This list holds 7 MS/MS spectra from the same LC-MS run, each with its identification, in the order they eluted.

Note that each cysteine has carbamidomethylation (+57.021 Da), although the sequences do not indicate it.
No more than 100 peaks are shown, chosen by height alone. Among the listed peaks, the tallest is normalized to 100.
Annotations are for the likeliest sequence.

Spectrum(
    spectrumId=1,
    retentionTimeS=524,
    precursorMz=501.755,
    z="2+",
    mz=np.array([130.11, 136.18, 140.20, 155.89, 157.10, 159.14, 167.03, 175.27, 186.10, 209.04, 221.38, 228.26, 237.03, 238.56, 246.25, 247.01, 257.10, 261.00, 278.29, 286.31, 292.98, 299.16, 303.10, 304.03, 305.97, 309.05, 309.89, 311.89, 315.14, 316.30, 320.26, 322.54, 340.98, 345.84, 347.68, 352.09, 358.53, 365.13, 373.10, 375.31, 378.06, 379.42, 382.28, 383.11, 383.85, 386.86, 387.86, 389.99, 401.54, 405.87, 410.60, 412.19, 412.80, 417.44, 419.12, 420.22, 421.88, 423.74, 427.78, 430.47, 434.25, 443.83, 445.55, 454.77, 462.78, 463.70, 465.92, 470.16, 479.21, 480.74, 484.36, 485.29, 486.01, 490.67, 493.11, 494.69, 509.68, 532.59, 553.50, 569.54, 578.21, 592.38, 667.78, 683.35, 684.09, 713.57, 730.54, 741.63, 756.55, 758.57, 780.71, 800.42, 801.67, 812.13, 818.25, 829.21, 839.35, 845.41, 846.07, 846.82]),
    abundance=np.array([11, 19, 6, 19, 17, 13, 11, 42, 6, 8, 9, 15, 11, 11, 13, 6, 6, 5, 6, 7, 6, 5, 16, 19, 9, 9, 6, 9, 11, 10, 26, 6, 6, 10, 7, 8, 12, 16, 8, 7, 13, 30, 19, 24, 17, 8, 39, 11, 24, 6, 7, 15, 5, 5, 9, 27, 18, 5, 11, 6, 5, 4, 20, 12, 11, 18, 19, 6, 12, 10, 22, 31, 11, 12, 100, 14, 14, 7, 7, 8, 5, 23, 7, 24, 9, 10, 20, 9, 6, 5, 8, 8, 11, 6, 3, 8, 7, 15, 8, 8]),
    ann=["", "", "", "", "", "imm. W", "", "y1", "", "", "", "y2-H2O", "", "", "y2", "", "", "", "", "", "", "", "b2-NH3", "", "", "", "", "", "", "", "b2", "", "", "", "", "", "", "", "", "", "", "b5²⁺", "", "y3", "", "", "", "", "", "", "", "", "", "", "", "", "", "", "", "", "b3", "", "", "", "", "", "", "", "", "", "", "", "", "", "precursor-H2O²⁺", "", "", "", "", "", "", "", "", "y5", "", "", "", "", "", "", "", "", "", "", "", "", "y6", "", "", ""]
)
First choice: YRNWHAR
Confidence in the match: 98%
Calculated monoisotopic mass: 1001.4944 Da | Share of listed intensity explained: 24% | Protein match: Calsyntenin-1 (CLSTN1, O94985) | Position in protein: 777-783

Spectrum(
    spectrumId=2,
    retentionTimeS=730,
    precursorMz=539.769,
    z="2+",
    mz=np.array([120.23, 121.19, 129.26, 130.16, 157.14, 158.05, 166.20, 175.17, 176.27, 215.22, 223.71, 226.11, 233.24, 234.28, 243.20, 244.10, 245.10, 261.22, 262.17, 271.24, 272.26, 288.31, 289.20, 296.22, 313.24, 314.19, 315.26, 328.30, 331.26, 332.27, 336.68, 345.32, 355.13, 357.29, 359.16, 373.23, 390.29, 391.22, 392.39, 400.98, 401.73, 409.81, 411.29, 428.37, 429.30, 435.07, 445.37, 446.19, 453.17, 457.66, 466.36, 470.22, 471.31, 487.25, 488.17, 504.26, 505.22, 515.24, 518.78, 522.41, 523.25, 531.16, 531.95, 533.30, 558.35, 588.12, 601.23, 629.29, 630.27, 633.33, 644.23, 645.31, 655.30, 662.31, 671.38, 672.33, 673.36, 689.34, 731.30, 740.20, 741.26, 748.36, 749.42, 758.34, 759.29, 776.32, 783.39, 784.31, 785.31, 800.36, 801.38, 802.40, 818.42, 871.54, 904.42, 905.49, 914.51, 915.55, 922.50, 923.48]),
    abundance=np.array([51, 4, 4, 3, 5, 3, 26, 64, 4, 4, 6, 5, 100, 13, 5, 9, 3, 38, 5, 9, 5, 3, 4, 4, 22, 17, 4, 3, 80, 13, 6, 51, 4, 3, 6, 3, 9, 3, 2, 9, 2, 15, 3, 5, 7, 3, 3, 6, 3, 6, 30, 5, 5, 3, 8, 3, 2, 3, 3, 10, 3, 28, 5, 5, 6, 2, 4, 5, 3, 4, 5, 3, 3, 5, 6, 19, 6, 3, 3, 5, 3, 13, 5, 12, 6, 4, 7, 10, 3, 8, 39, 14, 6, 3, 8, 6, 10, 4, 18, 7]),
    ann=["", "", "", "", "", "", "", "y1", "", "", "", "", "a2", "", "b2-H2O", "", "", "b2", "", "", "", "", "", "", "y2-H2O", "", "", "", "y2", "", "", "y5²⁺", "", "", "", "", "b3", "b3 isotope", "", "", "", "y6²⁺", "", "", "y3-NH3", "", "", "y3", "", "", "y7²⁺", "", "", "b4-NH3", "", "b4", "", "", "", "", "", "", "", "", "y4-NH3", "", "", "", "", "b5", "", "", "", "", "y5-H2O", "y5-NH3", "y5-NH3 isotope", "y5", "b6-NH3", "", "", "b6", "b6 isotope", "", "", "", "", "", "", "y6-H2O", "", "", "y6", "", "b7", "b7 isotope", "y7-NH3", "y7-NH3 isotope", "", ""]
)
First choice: FLENEDRR
Confidence in the match: 98%
Calculated monoisotopic mass: 1077.5203 Da | Share of listed intensity explained: 52% | Protein match: Alpha-1-antitrypsin (SERPINA1, P01009) | Position in protein: 299-306

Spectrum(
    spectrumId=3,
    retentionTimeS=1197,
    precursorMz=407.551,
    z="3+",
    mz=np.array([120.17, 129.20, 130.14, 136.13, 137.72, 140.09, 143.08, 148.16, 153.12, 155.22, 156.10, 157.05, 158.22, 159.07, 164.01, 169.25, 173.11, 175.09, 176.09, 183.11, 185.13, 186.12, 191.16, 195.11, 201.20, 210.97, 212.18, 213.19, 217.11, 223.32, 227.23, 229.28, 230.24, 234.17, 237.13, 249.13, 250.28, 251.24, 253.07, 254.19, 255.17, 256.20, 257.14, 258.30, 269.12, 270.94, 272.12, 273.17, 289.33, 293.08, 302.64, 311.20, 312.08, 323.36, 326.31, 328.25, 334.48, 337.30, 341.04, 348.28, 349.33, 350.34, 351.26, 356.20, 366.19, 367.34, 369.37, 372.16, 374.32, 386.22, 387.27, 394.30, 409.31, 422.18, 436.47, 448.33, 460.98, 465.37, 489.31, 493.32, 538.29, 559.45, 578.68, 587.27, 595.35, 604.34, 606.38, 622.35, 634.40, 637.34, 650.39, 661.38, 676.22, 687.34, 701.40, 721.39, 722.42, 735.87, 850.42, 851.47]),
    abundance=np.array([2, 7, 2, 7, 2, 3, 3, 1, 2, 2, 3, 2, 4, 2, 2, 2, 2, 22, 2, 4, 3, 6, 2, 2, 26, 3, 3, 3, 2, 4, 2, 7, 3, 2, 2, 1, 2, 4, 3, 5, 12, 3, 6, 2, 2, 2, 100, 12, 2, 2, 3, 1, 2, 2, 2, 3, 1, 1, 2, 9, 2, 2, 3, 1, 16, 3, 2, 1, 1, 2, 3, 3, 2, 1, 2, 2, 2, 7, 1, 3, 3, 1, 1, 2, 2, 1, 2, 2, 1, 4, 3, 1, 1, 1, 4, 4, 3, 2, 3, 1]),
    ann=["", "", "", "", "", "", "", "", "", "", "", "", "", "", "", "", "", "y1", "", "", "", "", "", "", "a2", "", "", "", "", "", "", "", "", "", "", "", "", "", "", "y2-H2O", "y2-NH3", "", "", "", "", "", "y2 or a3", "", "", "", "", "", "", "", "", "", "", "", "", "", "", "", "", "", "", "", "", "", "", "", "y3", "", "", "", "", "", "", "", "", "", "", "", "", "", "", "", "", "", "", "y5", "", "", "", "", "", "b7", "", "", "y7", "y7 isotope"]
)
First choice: VEAANVHIDPR
Confidence in the match: 99%
Calculated monoisotopic mass: 1219.6309 Da | Share of listed intensity explained: 42% | Protein match: Cadherin-8 (CDH8, P55286) | Position in protein: 355-365

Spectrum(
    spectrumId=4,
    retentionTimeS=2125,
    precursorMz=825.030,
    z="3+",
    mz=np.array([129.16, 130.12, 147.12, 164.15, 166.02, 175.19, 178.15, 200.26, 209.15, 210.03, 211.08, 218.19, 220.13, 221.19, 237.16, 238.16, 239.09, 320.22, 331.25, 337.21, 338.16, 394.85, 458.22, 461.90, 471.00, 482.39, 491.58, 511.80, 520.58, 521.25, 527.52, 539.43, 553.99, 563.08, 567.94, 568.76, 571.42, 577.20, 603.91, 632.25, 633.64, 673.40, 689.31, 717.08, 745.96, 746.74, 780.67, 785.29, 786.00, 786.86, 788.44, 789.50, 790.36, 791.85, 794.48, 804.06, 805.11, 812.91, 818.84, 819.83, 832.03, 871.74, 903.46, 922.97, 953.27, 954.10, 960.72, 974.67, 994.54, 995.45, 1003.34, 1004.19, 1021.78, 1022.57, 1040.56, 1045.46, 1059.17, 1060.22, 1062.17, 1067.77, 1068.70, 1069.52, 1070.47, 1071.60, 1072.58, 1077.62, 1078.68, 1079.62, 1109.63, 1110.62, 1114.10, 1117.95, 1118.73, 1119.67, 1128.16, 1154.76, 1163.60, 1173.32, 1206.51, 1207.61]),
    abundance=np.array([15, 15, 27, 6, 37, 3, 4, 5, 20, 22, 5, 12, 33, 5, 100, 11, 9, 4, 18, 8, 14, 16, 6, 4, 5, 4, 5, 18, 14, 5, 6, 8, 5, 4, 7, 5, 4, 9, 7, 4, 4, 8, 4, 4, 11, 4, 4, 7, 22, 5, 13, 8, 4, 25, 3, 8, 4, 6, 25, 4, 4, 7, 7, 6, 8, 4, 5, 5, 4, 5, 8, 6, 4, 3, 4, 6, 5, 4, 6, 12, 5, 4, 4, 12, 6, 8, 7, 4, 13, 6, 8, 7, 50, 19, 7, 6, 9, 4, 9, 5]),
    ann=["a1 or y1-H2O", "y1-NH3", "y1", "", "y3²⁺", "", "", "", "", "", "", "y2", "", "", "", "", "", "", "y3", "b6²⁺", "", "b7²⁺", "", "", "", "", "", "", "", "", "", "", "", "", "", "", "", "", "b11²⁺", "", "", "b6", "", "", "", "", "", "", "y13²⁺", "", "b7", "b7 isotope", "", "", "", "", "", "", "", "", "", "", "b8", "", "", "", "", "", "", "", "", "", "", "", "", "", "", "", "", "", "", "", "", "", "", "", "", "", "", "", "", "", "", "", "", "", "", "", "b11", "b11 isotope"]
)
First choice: RNSISDDDTDSEDELRM(ox)M(ox)IAK
Confidence in the match: 99%
Calculated monoisotopic mass: 2472.0744 Da | Share of listed intensity explained: 23% | Protein match: Nucleolar protein 8 (NOL8, Q76FK4) | Position in protein: 294-314

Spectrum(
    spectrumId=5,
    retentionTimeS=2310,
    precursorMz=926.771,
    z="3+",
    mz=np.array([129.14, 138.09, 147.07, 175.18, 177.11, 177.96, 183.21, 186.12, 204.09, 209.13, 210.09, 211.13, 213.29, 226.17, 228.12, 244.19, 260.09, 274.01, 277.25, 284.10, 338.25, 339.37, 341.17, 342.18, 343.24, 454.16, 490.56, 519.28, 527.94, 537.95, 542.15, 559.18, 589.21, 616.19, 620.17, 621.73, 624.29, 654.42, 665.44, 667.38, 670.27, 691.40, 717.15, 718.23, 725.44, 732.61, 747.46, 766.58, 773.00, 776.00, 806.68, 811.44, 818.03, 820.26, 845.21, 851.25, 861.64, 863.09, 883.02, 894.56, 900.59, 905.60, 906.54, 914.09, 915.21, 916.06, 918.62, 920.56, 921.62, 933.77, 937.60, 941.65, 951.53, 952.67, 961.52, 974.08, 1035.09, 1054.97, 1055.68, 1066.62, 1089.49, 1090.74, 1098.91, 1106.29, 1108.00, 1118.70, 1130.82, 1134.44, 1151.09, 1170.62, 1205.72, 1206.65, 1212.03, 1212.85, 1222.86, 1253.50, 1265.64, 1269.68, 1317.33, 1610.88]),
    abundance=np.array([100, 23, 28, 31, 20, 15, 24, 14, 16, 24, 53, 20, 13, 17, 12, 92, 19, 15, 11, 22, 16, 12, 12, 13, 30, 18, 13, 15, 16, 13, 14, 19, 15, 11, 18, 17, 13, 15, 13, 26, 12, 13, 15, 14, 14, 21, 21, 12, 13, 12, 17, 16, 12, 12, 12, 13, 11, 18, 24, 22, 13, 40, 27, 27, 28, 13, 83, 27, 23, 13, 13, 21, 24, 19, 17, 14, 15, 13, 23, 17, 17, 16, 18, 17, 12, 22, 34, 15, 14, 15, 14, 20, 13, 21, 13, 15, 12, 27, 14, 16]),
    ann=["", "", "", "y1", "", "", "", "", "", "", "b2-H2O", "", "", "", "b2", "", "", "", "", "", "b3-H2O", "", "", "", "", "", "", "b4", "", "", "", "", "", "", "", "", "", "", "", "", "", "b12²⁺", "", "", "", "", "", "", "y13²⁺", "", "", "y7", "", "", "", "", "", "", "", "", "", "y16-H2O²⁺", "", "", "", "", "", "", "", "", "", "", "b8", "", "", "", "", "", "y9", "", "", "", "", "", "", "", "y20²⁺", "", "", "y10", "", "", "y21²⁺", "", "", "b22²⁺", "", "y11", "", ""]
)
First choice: KVQYESSEPADFKVDEDGM(ox)VYAVR
Confidence in the match: 99%
Calculated monoisotopic mass: 2777.2854 Da | Share of listed intensity explained: 18% | Protein match: Cadherin-2 (CDH2, P19022) | Position in protein: 68-91

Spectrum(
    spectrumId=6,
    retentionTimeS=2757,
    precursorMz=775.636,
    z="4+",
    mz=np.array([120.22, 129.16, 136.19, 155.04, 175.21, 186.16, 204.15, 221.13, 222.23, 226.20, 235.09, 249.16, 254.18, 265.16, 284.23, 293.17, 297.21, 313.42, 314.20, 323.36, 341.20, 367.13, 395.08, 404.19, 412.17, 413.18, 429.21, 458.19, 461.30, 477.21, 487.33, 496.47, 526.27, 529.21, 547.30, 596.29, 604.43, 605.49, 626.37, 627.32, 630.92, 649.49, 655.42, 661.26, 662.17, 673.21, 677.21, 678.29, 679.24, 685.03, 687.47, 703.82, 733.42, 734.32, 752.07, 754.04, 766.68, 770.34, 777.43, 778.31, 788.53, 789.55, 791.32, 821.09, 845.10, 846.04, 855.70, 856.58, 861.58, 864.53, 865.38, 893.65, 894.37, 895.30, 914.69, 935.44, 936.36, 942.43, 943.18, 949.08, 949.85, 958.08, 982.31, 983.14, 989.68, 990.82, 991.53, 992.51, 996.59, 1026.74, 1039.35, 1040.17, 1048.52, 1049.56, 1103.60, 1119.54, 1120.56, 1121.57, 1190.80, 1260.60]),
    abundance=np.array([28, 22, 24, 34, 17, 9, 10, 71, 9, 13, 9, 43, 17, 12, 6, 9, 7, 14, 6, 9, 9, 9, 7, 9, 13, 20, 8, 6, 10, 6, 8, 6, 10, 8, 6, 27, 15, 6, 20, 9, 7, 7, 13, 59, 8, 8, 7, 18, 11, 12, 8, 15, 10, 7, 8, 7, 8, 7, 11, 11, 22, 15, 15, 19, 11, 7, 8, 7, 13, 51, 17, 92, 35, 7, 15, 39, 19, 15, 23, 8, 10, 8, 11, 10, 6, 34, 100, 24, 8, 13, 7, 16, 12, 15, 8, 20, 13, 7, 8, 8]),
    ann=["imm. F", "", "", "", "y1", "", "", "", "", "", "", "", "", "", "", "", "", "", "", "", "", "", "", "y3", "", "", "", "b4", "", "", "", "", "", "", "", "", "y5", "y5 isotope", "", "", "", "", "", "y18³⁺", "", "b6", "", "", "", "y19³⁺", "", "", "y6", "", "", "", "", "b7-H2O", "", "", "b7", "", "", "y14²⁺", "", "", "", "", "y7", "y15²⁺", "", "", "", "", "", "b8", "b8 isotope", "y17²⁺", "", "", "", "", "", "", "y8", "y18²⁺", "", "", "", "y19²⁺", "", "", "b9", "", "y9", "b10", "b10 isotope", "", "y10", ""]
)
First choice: KLSENTDFLAPGVSSFTDSNQQESITKR
Confidence in the match: 99%
Calculated monoisotopic mass: 3098.5156 Da | Share of listed intensity explained: 29% | Protein match: SPARC-like protein 1 (SPARCL1, Q14515) | Position in protein: 133-160

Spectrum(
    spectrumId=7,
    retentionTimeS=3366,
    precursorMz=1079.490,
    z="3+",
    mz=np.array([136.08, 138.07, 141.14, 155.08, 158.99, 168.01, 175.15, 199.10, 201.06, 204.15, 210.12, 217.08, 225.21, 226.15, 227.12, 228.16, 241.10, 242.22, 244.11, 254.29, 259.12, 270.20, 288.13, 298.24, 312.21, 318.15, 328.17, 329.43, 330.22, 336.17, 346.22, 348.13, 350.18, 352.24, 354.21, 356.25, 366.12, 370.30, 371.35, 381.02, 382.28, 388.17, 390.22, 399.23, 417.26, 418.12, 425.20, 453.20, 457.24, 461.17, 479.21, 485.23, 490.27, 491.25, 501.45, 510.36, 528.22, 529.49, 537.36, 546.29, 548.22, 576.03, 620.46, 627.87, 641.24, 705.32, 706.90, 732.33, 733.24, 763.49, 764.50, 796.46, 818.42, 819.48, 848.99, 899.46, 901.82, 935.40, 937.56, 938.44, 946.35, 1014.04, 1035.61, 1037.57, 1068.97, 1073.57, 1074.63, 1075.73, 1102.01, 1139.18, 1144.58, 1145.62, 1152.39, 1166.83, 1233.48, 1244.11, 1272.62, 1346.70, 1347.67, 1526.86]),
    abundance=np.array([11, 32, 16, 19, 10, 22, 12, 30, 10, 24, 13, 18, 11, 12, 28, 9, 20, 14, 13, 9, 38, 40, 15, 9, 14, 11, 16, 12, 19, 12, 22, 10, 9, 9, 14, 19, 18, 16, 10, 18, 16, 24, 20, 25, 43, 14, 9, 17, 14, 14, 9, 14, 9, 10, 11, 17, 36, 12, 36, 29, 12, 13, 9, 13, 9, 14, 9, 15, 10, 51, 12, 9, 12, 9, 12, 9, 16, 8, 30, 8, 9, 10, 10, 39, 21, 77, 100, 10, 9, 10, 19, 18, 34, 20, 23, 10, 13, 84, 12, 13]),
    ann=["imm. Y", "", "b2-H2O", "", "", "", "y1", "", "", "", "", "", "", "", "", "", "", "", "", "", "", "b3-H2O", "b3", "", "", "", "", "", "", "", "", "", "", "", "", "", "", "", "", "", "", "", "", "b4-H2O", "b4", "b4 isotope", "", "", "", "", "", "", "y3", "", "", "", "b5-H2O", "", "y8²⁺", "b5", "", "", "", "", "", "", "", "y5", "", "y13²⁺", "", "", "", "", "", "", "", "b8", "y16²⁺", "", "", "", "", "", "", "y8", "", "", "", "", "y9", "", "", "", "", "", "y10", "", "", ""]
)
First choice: ASEEEPEYGEEIKGYPGVQAPEDLEWER
Confidence in the match: 99%
Calculated monoisotopic mass: 3235.4469 Da | Share of listed intensity explained: 27% | Protein match: Secretogranin-1 (CHGB, P05060) | Position in protein: 334-361

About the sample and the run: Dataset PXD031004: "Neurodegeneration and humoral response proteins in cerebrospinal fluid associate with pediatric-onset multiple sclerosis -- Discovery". Sample: Homo sapiens. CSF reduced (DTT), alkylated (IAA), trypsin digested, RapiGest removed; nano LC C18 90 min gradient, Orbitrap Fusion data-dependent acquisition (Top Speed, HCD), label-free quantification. Sample details: material: cerebrospinal fluid; time: first demyelinating attack. Proteins were digested with trypsin. Measurements were performed with Orbitrap Fusion as the instrument. Fragment tolerance: 0.5 m/z.